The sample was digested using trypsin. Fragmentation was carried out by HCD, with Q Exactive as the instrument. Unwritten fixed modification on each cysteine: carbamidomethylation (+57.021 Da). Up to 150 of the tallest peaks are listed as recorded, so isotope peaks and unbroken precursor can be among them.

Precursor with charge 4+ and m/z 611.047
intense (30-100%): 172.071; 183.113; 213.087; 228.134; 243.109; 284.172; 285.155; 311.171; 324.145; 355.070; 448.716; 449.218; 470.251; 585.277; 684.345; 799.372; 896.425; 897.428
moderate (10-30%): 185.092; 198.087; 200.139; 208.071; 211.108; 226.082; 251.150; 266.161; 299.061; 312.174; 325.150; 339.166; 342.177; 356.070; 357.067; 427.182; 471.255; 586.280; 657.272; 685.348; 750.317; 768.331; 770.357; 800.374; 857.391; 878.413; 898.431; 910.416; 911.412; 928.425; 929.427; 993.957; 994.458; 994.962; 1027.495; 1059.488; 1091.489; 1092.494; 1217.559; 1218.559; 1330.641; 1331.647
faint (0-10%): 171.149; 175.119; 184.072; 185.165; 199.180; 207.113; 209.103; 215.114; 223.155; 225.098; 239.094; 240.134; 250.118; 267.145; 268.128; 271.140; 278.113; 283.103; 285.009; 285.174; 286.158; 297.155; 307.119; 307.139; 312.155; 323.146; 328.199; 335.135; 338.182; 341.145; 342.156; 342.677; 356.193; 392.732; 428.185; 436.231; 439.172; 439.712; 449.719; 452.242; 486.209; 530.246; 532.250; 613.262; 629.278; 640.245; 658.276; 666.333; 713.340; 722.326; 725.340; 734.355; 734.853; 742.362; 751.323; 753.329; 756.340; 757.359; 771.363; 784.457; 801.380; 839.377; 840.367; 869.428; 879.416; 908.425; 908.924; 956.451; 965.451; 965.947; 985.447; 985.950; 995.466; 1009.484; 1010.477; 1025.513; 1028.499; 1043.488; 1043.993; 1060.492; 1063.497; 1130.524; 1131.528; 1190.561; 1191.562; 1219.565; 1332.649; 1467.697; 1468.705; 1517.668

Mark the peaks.
284.17 → y2
470.25 → y3
585.28 → y4
684.35 → y5
799.37 → y6
896.43 → y7
448.72 → y7^2
1059.49 → y8
530.25 → y8^2
1130.52 → y9
1217.56 → y10
1330.64 → y11
1467.70 → y12
734.36 → y12^2
908.43 → y15^2
965.45 → y16^2
993.96 → y17^2
1043.49 → y18^2
228.13 → b2
285.16 → b3
356.19 → b4
266.16 → y2-H2O
452.24 → y3-H2O
666.33 → y5-H2O
878.41 → y7-H2O
439.71 → y7-H2O^2
985.45 → y17-NH3^2
211.11 → b2-NH3
267.15 → b3-H2O
268.13 → b3-NH3
338.18 → b4-H2O
339.17 → b4-NH3
956.45 → b10-H2O
200.14 → a2
328.20 → a4
172.07 → internal NG
185.09 → internal PD-CO
209.10 → internal AH
213.09 → internal PD
223.16 → internal HL-CO
243.11 → internal NGA
250.12 → internal NY-CO
251.15 → internal HL
271.14 → internal VGN
278.11 → internal NY
312.16 → internal PDV
323.15 → internal NAH
324.15 → internal WH
335.14 → internal GNY
342.18 → internal NGAV
427.18 → internal PDVD
436.23 → internal NAHL
439.17 → internal DWH
486.21 → internal YNAH
613.26 → internal PDVDW
750.32 → internal PDVDWH
285.17 → y2 iso1
286.16 → b3 iso1
325.15 → internal WH iso1
428.19 → internal PDVD iso1
449.22 → y7^2 iso1
449.72 → y7^2 iso2
471.26 → y3 iso1
586.28 → y4 iso1
685.35 → y5 iso1
734.85 → y12^2 iso1
751.32 → internal PDVDWH iso1
800.37 → y6 iso1
801.38 → y6 iso2
879.42 → y7-H2O iso1
897.43 → y7 iso1
898.43 → y7 iso2
908.92 → y15^2 iso1
965.95 → y16^2 iso1
985.95 → y17-NH3^2 iso1
994.46 → y17^2 iso1
994.96 → y17^2 iso2
995.47 → y17^2 iso3
1043.99 → y18^2 iso1
1060.49 → y8 iso1
1131.53 → y9 iso1
1218.56 → y10 iso1
1219.57 → y10 iso2
1331.65 → y11 iso1
1332.65 → y11 iso2
1468.71 → y12 iso1

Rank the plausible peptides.
INGAVGNYNAHLSAYPDVDWHK
Estimated probability: 99%
Runners-up: none close

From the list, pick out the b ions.
b2, b3 and b4.